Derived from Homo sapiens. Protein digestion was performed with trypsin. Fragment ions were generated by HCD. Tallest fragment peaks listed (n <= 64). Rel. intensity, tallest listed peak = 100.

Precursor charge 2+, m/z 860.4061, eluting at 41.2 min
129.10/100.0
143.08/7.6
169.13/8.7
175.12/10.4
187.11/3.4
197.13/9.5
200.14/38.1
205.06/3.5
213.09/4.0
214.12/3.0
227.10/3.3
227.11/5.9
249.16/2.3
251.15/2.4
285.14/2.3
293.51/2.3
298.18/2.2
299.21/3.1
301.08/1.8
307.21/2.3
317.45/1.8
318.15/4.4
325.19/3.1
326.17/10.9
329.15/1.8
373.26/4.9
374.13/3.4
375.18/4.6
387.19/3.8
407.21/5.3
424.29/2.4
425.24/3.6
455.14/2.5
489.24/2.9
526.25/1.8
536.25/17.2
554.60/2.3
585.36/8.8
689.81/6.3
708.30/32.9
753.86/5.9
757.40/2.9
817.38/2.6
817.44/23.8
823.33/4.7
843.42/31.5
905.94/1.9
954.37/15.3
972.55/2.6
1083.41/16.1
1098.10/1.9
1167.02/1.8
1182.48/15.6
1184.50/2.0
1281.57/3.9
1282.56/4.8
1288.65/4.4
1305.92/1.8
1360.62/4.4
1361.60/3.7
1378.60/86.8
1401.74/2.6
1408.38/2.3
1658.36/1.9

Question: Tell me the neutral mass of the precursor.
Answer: 1718.798 Da; that is (m/z − 1.00728) times 2.

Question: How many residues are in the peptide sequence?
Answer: Length: 15 residues.

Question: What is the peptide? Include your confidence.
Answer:
- [+43.0058]-VAKPVVEMDGDEMTR [0.99]

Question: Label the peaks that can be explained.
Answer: y(1) 175.12, y(3) 407.21, y(4) 536.25, y(6) 708.30, y(7) 823.33, y(8) 954.37, y(9) 1083.41, y(10) 1182.48, y(12) 1378.60, y(12)²⁺ 689.81, b(1) 143.08, b(2) 214.12, b(3)-NH3 325.19, internal PV-CO 169.13, internal PV 197.13, internal AK 200.14, internal KPVV 424.29, internal PVVE 425.24

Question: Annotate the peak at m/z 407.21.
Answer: Assignment for m/z 407.21: y(3), i.e. the last 3 residues (MTR), charge 1+.

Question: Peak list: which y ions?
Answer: y1, y3, y4, y6, y7, y8, y9, y10 and y12.

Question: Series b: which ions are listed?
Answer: b1 and b2.

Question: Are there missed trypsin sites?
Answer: No missed cleavages.